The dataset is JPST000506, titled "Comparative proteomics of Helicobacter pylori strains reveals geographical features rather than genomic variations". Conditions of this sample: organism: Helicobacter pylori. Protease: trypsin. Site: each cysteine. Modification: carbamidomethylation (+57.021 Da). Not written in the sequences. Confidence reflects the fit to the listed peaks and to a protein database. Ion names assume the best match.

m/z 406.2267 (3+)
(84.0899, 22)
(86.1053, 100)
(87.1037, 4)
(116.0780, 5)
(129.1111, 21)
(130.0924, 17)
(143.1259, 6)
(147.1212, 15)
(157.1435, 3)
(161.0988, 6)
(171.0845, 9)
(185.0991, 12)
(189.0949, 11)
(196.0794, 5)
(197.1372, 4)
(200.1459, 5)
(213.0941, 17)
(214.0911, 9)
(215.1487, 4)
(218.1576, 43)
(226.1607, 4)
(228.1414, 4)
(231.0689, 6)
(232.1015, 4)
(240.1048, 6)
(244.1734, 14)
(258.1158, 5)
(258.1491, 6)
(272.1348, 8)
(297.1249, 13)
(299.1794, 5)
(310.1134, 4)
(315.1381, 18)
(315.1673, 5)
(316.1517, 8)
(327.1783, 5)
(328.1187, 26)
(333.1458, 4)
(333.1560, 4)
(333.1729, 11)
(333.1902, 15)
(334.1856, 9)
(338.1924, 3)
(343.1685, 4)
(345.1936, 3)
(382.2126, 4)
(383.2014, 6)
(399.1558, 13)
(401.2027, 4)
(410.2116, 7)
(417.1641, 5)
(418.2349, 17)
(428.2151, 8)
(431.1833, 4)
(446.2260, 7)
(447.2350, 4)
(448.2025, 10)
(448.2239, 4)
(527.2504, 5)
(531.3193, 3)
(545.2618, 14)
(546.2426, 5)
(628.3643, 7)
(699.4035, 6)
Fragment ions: none
Top candidate: no peptide assigned
Precursor neutral mass: 1215.658 Da